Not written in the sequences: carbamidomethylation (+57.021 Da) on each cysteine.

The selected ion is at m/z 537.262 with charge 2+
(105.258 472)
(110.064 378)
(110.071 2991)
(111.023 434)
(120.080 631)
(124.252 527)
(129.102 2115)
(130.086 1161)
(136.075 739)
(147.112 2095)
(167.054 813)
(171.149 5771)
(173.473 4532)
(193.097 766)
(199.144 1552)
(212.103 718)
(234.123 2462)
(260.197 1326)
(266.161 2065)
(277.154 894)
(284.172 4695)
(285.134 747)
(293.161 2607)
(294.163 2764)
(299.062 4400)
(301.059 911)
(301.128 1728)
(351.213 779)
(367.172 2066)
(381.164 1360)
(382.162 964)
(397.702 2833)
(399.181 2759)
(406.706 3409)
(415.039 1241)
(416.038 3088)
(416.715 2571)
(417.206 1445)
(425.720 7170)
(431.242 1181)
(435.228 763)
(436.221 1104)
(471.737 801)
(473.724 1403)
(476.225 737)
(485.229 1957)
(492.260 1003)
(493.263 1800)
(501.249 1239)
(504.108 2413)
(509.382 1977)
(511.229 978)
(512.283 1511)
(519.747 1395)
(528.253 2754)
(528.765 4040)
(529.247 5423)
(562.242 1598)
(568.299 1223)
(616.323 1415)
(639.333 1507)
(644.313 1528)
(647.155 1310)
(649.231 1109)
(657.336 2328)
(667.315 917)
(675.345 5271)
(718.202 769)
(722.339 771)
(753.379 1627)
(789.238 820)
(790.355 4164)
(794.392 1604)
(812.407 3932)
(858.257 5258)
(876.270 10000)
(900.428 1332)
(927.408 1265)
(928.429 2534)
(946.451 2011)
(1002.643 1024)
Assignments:
147.112 → y1+ +K
284.172 → y2+ +H
512.283 → y4+ +ID
675.345 → y5+ +Y
812.407 → y6+ +H
406.706 → y6++
399.181 → b3+ +NFH
562.242 → b4+ +Y
790.355 → b6+ +ID
927.408 → b7+ +H
129.102 → y1-H2O+
130.086 → y1-NH3+
266.161 → y2-H2O+
657.336 → y5-H2O+
794.392 → y6-H2O+
397.702 → y6-H2O++
381.164 → b3-H2O+
234.123 → a2+
528.253 → precursor-H2O++
110.071 → imm(H)
120.080 → imm(F)
136.075 → imm(Y)
ID: NFHYIDHK [almost certain, 99%]
Modified residues: none
Calculated mass: 1072.5090 Da
Bond coverage: 5 of 7
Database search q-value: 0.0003
From protein: ENTH/VHS domain-containing protein Ent3 (ent3, B6K1R5)
Position in protein: 122-129
Organism: Schizosaccharomyces japonicus
Measured neutral mass: 1072.509 Da

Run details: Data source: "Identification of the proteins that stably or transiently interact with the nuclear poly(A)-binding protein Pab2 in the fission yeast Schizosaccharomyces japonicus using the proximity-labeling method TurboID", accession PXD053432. The analysed material came from Schizosaccharomyces japonicus. Sample details: material: vegetative cells; genotype: Pab2-TurboID fusion; treatment: bait: Pab2-TurboID proximity labeling; extract: streptavidin enrichment of biotinylated proteins. Peptides were produced with trypsin as the protease. Fragmentation: HCD; instrument: Orbitrap Fusion.